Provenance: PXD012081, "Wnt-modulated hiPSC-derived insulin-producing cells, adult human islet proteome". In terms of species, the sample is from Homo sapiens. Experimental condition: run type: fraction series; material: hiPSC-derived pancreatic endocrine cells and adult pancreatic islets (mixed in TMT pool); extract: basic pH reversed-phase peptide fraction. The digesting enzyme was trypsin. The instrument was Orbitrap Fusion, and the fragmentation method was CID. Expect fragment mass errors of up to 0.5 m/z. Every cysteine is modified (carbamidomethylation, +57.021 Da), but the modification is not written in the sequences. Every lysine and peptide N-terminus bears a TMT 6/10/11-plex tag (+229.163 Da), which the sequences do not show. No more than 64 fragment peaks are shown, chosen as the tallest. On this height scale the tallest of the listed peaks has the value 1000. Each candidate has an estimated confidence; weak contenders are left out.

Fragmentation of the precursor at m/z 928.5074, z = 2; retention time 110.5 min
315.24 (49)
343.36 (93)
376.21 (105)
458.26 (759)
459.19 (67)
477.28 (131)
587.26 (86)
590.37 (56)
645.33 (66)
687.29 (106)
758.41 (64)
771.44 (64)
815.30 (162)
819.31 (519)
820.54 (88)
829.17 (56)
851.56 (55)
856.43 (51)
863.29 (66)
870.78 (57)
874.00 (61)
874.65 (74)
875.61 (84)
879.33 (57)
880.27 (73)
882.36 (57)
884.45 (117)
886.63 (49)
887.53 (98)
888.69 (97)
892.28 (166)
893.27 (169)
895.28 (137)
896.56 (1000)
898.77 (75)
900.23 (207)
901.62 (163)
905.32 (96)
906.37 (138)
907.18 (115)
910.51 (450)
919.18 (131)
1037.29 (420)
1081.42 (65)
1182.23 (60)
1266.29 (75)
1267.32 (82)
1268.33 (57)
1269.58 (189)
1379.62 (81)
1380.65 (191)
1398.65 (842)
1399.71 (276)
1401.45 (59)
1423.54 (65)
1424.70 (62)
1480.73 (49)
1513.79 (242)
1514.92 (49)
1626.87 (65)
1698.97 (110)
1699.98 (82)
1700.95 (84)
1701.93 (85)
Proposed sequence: LN[+0.9840]ESTFDTQITK [0.99]
Monoisotopic mass: 1854.9981 Da; Share of listed intensity explained: 45%; Taxon: Homo sapiens; Neutral mass: 1855.000 Da; Residues the ladder does not order: S4-T5, F6-D7, T8-Q9
Fragment matches:
- 315.24: a1
- 343.36: b1
- 376.21: y1
- 458.26: b2
- 477.28: y2
- 587.26: b3
- 590.37: y3
- 758.41: b5-NH3
- 819.31: y5
- 905.32: b6-NH3
- 1037.29: b7
- 1081.42: y7
- 1269.58: y9
- 1379.62: b10
- 1380.65: y10-H2O
- 1398.65: y10
- 1399.71: y10 13C
- 1480.73: b11
- 1513.79: y11
- 1514.92: y11 13C